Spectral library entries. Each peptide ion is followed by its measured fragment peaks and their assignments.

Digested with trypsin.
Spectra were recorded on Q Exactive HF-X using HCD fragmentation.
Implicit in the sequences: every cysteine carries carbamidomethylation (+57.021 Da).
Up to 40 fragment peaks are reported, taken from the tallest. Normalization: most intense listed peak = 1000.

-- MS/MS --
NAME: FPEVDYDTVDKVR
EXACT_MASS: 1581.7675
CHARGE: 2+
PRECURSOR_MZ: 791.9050
mass/charge, int, Ion
102.057, 40, immonium E
120.083, 180, immonium F
136.077, 99, immonium Y
175.121, 132, y1
199.110, 86, internal-PE-CO
201.125, 34, internal-TV
217.136, 315, a2
227.105, 312, internal-PE
245.132, 306, b2
274.191, 46, y2
326.175, 181, internal-PEV
346.181, 31, a3
374.176, 421, b3
402.287, 274, y3
441.204, 156, internal-PEVD
445.250, 153, a4
473.245, 143, b4
498.268, 31, y8++
517.316, 82, y4
555.782, 39, y9++
588.274, 153, b5
605.318, 116, y10++
616.386, 53, y5
660.833, 69, y11-H2O++
669.839, 113, y11++
700.349, 32, 
709.364, 57, y12-H2O++
717.435, 222, y6
718.364, 1000, y12++
719.388, 46, 
723.348, 33, 
782.895, 108, prec-H2O++
832.462, 233, y7
866.366, 54, b7
995.528, 321, y8
1110.556, 569, y9
1209.626, 313, y10
1320.662, 38, y11-H2O
1338.671, 272, y11
1435.727, 37, y12
Conf.: 99%

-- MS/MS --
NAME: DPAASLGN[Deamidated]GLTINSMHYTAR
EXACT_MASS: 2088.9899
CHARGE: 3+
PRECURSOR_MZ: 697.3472
mass/charge, int, Ion
175.122, 119, y1
185.095, 213, a2
213.090, 300, b2
239.117, 109, 
240.099, 124, 
257.128, 153, 
266.117, 119, b3-H2O
284.128, 616, b3
309.188, 124, 
325.192, 94, 
353.185, 171, 
355.161, 237, 
359.197, 123, 
424.188, 125, b5-H2O
442.198, 112, b5
510.273, 137, y4
647.334, 150, y5
652.358, 116, 
679.373, 129, 
687.885, 1000, 
723.397, 103, 
724.398, 114, 
768.377, 249, y14++
794.430, 108, 
795.435, 122, 
865.409, 145, y7
868.437, 148, y16++
908.477, 168, 
909.480, 233, 
979.454, 218, y8
980.445, 201, 
1021.562, 103, 
1022.563, 194, 
1023.566, 222, 
1092.538, 99, y9
1093.535, 112, y9 iso1
1135.653, 113, 
1136.654, 203, 
1193.586, 154, y10
1194.579, 184, 
Conf.: 90%